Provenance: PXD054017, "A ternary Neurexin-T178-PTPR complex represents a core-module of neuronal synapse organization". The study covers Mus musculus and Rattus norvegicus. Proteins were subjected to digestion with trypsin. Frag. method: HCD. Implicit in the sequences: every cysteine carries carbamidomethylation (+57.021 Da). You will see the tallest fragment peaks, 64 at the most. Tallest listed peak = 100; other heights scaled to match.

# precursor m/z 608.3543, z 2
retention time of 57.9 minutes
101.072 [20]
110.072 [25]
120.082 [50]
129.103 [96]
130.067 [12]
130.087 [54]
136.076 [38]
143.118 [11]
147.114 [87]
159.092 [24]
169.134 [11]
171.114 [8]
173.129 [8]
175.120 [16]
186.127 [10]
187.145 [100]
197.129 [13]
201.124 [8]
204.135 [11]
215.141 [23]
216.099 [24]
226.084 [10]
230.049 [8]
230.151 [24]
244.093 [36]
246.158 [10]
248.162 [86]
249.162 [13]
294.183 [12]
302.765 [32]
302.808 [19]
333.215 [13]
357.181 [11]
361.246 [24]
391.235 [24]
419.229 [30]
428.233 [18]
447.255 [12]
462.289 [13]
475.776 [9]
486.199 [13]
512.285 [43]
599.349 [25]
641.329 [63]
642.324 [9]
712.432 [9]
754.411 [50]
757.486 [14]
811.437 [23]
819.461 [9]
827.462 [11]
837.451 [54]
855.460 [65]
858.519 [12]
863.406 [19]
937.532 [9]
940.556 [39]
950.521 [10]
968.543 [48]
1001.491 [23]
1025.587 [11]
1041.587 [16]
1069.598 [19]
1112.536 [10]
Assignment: [Formyl]-RVLDELTLTK
Certainty: 70%
Competing matches: none found
Neutral mass: 1214.694 Da
Marked peaks: [(129.103, "y1-18"), (130.087, "y1-17"), (147.114, "y1"), (187.145, "LT-28 internal"), (197.129, "LT-18 internal"), (215.141, "LT internal"), (230.151, "y2-18"), (248.162, "y2"), (361.246, "y3"), (419.229, "b7-18^2"), (428.233, "b7^2"), (462.289, "y4"), (475.776, "b8-18^2"), (512.285, "b4"), (599.349, "parent-18^2"), (641.329, "b5"), (754.411, "b6"), (819.461, "y7"), (827.462, "a7"), (837.451, "b7-18"), (855.460, "b7"), (940.556, "a8"), (950.521, "b8-18"), (968.543, "b8"), (1069.598, "b9")]